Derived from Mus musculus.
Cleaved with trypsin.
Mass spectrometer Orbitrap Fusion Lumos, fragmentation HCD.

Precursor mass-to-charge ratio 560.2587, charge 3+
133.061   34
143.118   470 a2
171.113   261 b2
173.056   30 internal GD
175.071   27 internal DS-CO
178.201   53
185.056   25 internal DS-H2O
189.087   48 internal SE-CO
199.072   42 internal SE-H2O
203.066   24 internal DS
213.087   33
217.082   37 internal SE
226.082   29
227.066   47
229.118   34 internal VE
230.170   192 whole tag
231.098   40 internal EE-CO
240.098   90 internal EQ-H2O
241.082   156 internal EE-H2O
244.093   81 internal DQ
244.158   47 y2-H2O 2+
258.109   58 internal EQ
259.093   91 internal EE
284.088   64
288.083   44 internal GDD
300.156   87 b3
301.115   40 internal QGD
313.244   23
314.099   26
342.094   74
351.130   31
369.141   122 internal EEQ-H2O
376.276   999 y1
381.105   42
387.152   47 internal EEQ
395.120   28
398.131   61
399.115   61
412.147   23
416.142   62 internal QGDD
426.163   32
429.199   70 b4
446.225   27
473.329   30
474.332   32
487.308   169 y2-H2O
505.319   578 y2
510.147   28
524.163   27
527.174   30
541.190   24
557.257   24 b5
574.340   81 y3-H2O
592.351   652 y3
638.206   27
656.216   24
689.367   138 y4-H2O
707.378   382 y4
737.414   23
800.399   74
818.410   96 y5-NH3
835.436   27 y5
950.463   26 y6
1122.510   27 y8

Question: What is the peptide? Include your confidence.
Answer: AVEEQGDDQDSEK[TMT6plex] (0.99)

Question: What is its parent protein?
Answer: Heterogeneous nuclear ribonucleoprotein U-like protein 2 (Hnrnpul2, Q00PI9), residues 173 to 185.